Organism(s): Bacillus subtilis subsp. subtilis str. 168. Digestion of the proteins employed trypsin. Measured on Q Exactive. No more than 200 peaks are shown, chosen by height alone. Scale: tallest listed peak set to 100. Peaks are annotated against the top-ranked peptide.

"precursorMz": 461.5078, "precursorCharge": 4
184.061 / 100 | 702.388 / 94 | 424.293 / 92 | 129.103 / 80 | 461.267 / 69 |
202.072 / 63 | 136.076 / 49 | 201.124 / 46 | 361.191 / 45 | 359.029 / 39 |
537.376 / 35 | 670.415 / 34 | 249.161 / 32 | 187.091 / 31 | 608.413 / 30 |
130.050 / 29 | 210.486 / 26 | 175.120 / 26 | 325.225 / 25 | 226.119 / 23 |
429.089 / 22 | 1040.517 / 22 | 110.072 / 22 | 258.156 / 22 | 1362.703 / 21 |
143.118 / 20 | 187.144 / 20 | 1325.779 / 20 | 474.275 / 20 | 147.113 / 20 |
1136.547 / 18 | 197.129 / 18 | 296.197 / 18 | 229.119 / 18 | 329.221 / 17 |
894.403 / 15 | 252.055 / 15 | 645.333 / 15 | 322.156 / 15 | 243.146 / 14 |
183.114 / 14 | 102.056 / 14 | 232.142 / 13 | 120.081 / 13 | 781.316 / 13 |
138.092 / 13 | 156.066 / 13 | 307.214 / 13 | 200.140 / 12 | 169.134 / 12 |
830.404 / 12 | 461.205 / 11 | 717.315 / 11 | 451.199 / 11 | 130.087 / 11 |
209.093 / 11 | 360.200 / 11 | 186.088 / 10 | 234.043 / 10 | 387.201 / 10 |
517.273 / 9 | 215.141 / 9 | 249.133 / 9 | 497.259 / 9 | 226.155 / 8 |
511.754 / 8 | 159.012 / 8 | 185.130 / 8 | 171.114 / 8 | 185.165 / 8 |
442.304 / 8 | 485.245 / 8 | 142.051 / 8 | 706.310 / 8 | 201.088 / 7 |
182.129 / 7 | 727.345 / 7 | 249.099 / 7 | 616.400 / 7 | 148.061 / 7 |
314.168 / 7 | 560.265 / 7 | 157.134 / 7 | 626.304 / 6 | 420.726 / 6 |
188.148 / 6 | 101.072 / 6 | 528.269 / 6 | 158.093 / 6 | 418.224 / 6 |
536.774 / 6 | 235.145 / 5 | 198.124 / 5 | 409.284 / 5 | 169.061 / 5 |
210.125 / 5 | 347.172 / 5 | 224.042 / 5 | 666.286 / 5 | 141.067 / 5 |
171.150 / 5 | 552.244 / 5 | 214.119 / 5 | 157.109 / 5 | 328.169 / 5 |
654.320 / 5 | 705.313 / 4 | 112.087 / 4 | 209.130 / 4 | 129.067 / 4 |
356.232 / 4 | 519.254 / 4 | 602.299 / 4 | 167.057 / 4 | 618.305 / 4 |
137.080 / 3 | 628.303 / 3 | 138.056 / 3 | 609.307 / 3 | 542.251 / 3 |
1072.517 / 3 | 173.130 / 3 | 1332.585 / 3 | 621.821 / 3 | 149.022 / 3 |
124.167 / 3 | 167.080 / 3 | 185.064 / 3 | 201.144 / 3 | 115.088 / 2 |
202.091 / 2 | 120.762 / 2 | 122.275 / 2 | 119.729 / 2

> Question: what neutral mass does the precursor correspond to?
Applying (m/z − 1.00728) × 4 yields 1842.002 Da.

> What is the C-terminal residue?
Arginine, i.e. R.

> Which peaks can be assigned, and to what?
175.120 (y1 +R) | 322.156 (y2 +M[+15.9949]) | 451.199 (y3 +E) | 552.244 (y4 +T) | 666.286 (y5 +N) | 781.316 (y6 +D) | 894.403 (y7 +L) | 511.754 (y8++ +K) | 1136.547 (y9 +N) | 618.305 (y10++ +V) | 226.155 (b2 +KP) | 325.225 (b3 +V) | 424.293 (b4 +V) | 537.376 (b5 +L) | 608.413 (b6 +A) | 157.109 (y1-H2O) | 158.093 (y1-NH3) | 258.156 (y2-CH4SO) | 387.201 (y3-CH4SO) | 717.315 (y6-CH4SO) | 830.404 (y7-CH4SO) | 560.265 (y9-NH3++) | 609.307 (y10-H2O++) | 209.130 (b2-NH3) | 307.214 (b3-H2O) | 296.197 (b6-NH3++) | 102.056 (imm. E) | 112.087 (imm. R-NH3)

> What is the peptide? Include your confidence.
KPVVLAVNKLDNTEM[+15.9949]R
ID confidence: 99%

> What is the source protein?
GTPase Der (der, P50743), residues 112 to 127.

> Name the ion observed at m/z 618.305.
m/z 618.305 corresponds to y10++, i.e. the last 10 residues (VNKLDNTEMR), charge 2+.